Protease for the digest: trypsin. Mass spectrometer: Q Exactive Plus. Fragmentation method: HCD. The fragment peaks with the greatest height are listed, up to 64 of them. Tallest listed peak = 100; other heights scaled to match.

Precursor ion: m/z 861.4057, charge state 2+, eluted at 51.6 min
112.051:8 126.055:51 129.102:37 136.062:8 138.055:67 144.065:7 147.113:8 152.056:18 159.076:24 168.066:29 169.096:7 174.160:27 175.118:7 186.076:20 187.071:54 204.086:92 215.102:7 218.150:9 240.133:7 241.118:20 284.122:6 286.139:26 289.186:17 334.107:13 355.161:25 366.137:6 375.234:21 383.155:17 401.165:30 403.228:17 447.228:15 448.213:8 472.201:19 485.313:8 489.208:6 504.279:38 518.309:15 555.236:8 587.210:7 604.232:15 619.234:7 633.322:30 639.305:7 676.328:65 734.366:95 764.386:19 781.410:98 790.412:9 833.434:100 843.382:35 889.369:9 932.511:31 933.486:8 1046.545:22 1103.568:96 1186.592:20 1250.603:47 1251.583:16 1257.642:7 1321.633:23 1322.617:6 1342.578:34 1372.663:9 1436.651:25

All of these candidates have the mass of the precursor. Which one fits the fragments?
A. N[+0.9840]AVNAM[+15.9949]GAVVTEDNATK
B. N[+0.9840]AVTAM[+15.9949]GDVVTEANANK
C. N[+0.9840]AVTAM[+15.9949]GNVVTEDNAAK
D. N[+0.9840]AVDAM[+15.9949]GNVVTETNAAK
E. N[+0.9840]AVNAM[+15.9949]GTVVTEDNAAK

N[+0.9840]AVDAM[+15.9949]GNVVTETNAAK, candidate D. b and y ions matched in the spectrum: 6 for A, 4 for B, 7 for C, 20 for D and 9 for E.

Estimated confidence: 98%
Interpreted peaks: y1-H2O at 129.102, y1 at 147.113, a2 at 159.076, b2 at 187.071, internal-VD at 215.102, y2 at 218.150, b3 at 286.139, y3 at 289.186, internal-DAM[+15.9949] at 334.107, b4-H2O at 383.155, b4 at 401.165, y4 at 403.228, b5 at 472.201, y5 at 504.279, b6-CH4SO at 555.236, b6 at 619.234, y6 at 633.322, y7 at 734.366, y8 at 833.434, b9 at 889.369, y9 at 932.511, y10 at 1046.545, y11 at 1103.568, y12 at 1250.603, y13-CH4SO at 1257.642, y13 at 1321.633, y14-CH4SO at 1372.663, y14 at 1436.651